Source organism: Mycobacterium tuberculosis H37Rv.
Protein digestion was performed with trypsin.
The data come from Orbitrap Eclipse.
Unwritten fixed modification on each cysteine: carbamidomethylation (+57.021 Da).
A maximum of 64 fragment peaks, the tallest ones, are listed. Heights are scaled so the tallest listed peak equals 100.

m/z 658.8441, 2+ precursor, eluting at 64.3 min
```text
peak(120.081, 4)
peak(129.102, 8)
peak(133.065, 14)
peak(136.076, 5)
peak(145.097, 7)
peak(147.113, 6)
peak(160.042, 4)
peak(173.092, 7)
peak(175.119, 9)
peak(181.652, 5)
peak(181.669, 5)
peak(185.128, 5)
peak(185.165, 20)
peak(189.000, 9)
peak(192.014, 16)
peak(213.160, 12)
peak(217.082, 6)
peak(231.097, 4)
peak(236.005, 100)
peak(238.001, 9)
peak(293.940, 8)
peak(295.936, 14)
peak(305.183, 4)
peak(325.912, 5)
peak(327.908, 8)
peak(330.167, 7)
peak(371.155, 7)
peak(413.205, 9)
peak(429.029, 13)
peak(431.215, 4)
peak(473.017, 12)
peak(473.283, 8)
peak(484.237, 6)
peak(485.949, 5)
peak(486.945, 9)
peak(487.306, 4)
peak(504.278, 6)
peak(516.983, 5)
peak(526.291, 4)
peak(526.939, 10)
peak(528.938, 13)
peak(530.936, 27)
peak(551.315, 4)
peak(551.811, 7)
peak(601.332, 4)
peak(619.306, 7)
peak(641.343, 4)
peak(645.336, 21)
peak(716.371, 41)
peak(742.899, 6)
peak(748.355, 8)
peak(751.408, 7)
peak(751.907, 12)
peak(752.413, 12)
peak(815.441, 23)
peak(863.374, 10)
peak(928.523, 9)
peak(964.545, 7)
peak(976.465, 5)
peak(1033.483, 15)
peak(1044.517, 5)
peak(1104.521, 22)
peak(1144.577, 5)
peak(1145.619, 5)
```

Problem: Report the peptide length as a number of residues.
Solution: 14 residues.

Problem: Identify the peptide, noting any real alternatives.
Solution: TASELVAGDLAGGR (0.99)

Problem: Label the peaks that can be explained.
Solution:
145.097 a(2)
173.092 b(2)
175.119 y(1)
330.167 internal-SEL
371.155 b(4)-H2O
473.283 y(5)
484.237 b(5)-H2O
645.336 y(7)
716.371 y(8)
815.441 y(9)
928.523 y(10)